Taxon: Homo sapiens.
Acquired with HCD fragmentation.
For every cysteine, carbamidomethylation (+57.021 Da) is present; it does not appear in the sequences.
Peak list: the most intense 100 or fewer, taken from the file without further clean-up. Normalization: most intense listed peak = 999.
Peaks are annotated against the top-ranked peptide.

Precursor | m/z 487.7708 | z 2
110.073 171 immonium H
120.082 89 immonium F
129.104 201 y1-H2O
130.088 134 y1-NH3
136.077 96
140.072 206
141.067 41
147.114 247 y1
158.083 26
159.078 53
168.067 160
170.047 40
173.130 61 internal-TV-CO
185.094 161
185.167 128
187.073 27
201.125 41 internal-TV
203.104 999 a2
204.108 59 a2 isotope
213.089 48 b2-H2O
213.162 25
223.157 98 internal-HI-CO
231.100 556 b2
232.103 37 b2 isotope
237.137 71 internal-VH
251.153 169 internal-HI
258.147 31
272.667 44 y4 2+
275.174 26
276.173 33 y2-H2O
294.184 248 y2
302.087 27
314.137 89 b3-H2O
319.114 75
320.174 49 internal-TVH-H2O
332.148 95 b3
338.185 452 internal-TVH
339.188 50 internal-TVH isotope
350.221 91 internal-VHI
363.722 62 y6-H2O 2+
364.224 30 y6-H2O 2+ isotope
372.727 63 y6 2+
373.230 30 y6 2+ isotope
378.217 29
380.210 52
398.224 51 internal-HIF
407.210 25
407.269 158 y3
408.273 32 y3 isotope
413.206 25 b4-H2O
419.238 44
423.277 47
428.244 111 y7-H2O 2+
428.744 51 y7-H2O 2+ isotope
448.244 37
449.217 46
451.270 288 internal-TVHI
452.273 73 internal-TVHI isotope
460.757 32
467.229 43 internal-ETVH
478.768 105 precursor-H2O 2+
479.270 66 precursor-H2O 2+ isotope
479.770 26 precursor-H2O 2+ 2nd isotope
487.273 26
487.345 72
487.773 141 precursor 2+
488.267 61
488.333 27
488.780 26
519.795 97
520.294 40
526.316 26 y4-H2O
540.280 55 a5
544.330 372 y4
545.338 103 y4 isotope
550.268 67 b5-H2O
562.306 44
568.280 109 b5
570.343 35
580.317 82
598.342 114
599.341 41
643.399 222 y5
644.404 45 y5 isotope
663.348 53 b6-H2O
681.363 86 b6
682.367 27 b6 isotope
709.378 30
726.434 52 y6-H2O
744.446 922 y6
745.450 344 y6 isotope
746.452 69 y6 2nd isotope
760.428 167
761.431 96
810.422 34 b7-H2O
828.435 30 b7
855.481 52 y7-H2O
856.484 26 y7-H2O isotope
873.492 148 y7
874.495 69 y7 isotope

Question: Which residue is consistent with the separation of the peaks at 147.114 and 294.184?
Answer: The two peaks differ by 147.070; this matches phenylalanine (F), residue mass 147.068.

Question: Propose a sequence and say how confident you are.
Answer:
1. TETVHIFK | confident, 99%

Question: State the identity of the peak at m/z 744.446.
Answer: For m/z 744.446, the assignment is y6: the last 6 residues (TVHIFK), charge 1+.

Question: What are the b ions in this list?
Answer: b2, b3, b5, b6 and b7.

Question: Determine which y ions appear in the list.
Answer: y1, y2, y3, y4, y5, y6 and y7.

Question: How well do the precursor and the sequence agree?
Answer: The calculated value is m/z 487.7689, and the resulting error is +3.9 ppm.